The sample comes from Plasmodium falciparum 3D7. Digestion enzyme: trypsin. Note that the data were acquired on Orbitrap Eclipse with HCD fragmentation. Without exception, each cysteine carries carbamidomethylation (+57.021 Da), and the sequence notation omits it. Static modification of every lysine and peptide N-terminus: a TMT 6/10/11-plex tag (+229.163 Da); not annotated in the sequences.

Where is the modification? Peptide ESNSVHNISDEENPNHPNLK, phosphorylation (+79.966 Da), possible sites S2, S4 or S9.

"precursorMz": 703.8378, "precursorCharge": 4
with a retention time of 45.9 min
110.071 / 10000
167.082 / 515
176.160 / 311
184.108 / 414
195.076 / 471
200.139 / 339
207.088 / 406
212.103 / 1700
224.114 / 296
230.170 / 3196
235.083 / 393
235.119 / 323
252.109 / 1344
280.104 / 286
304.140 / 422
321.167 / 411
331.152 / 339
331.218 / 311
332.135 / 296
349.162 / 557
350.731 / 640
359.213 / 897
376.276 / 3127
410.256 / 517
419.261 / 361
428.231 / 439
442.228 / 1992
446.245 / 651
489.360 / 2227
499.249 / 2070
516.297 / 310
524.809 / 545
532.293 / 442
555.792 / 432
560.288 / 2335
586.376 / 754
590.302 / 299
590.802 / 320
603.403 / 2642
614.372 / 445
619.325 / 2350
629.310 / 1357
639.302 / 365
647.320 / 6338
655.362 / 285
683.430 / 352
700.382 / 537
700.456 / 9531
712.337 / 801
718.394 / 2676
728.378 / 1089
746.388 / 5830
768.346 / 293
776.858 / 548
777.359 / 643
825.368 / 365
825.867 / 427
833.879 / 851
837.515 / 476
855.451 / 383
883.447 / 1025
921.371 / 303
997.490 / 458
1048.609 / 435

Putting the modification on S9 matches b7(2+) at 499.249, b4 at 647.320 and b5 at 746.388; putting it on S4 does not. Ion(s) b3 at 560.288, b4 at 647.320 and b5 at 746.388: match for S9, no match for S2. The residue carrying it is S9: ESNSVHNIS[+79.9663]DEENPNHPNLK.

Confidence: secure, 99%
Interpreted peaks: Imm-H at 110.071, internal NP-CO at 184.108, internal NP at 212.103, internal HN-CO at 224.114, cleaved tag at 230.170, internal HP at 235.119, internal HN at 252.109, a1 at 331.218, internal PNH at 349.162, y4(2+) at 350.731, b1 at 359.213, y1 at 376.276, y5(2+) at 419.261, b2-H2O at 428.231, b6(2+) at 442.228, b2 at 446.245, y2 at 489.360, b7(2+) at 499.249, y7-NH3(2+) at 516.297, y7(2+) at 524.809, a3 at 532.293, b8(2+) at 555.792, b3 at 560.288, y3-NH3 at 586.376, b9-H3PO4(2+) at 590.302, b9-H3PO4(2+) isotope at 590.802, y3 at 603.403, a4 at 619.325, b4-H2O at 629.310, b4 at 647.320, y4-NH3 at 683.430, y4 at 700.456, b11-H3PO4(2+) at 712.337, a5 at 718.394, b5-H2O at 728.378, b5 at 746.388, b12-H3PO4(2+) at 776.858, b12-H3PO4(2+) isotope at 777.359, b13-H3PO4(2+) at 833.879, y5 at 837.515, a6 at 855.451, b6 at 883.447, b7 at 997.490, y7 at 1048.609